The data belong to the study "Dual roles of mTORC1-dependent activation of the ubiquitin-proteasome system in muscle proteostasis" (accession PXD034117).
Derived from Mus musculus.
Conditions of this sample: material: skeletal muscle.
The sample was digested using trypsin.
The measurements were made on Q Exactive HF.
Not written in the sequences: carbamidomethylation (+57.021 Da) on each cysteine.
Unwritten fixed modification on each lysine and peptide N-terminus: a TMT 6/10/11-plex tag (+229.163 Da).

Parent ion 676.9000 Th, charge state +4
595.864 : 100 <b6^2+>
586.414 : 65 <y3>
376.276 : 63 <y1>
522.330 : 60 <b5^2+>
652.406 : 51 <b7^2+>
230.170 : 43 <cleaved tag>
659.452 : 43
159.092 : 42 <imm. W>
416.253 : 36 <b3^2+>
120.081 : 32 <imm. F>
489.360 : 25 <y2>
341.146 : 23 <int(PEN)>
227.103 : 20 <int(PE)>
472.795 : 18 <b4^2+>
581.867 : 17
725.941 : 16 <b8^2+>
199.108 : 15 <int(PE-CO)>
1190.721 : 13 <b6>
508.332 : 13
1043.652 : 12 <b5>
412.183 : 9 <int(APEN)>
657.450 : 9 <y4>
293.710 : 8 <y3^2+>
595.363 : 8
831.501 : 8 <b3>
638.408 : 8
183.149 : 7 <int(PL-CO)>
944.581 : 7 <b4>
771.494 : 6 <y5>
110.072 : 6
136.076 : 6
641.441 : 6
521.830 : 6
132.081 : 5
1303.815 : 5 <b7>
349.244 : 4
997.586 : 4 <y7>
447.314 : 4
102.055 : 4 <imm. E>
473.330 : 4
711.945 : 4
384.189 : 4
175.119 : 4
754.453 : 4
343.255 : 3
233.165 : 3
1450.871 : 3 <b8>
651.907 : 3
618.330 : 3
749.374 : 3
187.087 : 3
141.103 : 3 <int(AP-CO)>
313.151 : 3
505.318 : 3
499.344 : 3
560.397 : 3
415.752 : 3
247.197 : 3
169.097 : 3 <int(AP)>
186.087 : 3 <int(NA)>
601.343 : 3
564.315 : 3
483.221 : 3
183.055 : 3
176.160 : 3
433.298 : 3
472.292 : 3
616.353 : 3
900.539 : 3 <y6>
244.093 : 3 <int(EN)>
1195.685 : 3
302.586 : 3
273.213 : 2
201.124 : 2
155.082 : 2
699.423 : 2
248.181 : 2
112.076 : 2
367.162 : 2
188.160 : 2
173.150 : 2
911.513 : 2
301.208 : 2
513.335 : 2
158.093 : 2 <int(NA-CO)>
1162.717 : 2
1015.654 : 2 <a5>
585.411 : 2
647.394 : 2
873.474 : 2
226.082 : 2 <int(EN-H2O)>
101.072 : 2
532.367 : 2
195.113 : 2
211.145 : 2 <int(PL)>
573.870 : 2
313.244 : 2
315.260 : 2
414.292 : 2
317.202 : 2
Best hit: KEDLVFIFWAPENAPLK
Assignment confidence: 99%
Modifications: only the fixed ones
Formula: C122[13C]12H205N24[15N]3O31
Monoisotopic mass: 2703.5608 Da
Cleavages seen: 13 of 16
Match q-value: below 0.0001
Source protein: Cofilin-1 (Cfl1, P18760)
Location: 96-112
Taxon: Mus musculus
Precursor neutral mass: 2703.571 Da